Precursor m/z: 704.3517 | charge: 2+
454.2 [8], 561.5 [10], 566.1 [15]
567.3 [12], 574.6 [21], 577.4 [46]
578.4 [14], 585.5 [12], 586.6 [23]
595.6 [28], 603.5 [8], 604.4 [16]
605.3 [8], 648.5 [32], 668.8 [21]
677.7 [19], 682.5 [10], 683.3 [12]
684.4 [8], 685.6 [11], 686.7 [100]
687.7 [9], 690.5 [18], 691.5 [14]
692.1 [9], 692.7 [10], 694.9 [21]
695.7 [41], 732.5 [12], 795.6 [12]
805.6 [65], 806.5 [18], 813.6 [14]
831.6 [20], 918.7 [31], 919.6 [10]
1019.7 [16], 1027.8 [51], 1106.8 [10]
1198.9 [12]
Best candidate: ISTSTIDIGDETR, probability 0.99
PTMs: none; Molecular formula: C57H98N16O25; Share of listed intensity explained: 41%; Measured neutral mass: 1406.689 Da; Order not shown by the fragments: I1-S2, G9-R13
Ions assigned:
- y5, 577.4
- y5 13C, 578.4
- b6-18, 585.5
- b6, 603.5
- y11^2, 604.4
- y6, 690.5
- prec-18^2, 695.7
- y7, 805.6
- y7 13C, 806.5
- b8-18, 813.6
- b8, 831.6
- y8, 918.7
- y8 13C, 919.6
- y9, 1019.7
- y10, 1106.8

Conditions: Species of origin: Selaginella moellendorffii. For digestion, trypsin was used. Instrument of acquisition: Orbitrap Fusion Lumos. The fragment scans are low resolution (about ±0.5 m/z).